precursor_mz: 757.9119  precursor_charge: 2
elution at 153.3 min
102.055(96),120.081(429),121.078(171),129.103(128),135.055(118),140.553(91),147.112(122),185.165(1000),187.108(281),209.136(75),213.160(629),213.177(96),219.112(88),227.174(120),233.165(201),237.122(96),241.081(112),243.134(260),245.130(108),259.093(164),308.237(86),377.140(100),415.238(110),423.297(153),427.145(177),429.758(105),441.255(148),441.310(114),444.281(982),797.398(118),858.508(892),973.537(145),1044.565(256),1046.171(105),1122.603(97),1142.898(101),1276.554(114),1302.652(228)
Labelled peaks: y1 (147.112), y4 (444.281), y8 (858.508), y8++ (429.758), y9 (973.537), y10 (1044.565), y12 (1302.652), b2 (213.160), y1-H2O (129.103), a2 (185.165), internal-EE-H2O (241.081), internal-LE (243.134), internal-PF (245.130), internal-EE (259.093), immonium E (102.055), immonium F (120.081)
Peptide matches:
* VLEEADPFGLPTVK | high, 90%
Elemental formula: C70H111N15O22; Intensity explained: 67%; Bonds covered: 6 of 13; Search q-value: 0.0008; Observed mass: 1513.809 Da; Order taken from the database: V1-L2, P7-L10, P11-V13

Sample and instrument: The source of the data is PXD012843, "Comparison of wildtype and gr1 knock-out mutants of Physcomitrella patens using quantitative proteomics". Material from Physcomitrium patens was analysed. The sample: material: protonema; treatment: low light; mixed genotypes: wild type background (plastid roGFP2 sensor line) and gr1 knockout. Protease: trypsin. The instrument in this experiment was Q Exactive; ions were fragmented by HCD.